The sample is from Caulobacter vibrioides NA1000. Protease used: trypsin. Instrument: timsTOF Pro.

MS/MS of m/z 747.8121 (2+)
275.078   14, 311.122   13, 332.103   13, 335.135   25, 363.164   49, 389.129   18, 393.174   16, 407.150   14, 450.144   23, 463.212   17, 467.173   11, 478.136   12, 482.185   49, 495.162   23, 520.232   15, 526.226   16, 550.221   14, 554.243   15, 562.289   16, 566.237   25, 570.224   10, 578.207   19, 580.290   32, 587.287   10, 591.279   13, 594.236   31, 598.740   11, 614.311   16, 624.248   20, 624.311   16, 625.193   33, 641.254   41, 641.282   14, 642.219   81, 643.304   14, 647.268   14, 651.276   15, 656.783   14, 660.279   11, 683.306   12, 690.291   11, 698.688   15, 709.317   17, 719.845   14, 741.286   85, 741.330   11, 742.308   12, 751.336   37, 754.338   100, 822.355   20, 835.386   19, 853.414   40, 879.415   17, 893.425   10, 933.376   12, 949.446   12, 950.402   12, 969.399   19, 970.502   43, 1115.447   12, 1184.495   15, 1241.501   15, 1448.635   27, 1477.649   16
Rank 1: AYQYDIVC[+57.0215]NGYE, very high
Calculated monoisotopic mass: 1493.6133 Da
Precursor error: -2.4 ppm
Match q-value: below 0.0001
Source protein: Aspartate--tRNA(Asp/Asn) ligase (aspS, Q9A734)
Organism: Caulobacter vibrioides
Measured neutral mass: 1493.610 Da
Specificity: one end was not made by the enzyme
Matched peaks:
311.12  y(2)+
482.19  y(4)+
642.22  y(5)+
741.29  y(6)+
969.40  y(8)+
363.16  b(3)+
526.23  b(4)+
641.25  b(5)+
754.34  b(6)+
853.41  b(7)+
1184.50  b(10)+
625.19  y(5)-NH3+
1115.45  y(9)-NH3+
835.39  b(7)-H2O+
275.08  internal C[+57.0215]N
332.10  internal C[+57.0215]NG
335.14  internal NGY
495.16  internal C[+57.0215]NGY